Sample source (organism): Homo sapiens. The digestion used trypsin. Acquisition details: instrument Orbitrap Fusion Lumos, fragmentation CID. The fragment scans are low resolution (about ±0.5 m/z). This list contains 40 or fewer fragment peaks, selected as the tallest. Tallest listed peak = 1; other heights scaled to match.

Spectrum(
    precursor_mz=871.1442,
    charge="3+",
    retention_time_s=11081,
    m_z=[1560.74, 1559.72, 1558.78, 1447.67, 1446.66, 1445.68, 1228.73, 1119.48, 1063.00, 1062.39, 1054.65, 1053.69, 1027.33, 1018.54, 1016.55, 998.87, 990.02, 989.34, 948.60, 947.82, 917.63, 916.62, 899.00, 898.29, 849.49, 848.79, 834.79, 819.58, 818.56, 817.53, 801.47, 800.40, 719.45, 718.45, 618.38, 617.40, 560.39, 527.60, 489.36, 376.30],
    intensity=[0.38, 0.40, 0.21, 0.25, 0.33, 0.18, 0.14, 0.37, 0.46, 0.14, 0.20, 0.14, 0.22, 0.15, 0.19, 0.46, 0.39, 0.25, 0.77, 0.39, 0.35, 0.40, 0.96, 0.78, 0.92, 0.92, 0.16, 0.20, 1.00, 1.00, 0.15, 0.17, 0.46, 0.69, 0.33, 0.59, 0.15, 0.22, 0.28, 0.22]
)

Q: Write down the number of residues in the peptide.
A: 19 residues.

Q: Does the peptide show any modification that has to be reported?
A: Reportable modification: yes; a TMT 6/10/11-plex tag on the N-terminus and a TMT 6/10/11-plex tag on K19.

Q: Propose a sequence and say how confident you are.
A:
1. [TMT6plex]-LNLDDSQWEDIHVVTGALK[TMT6plex]	0.99

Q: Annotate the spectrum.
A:
* 376.30 = y1
* 489.36 = y2
* 560.39 = y3
* 617.40 = y4
* 718.45 = y5
* 817.53 = y6
* 916.62 = y7
* 1053.69 = y8
* 800.40 = b5
* 1445.68 = b10
* 1558.78 = b11
* 848.79 = b12²⁺
* 898.29 = b13²⁺
* 947.82 = b14²⁺
* 1062.39 = b17²⁺
* 527.60 = y8²⁺ or y12-NH3³⁺
* 989.34 = b15-H2O²⁺ or b15-NH3²⁺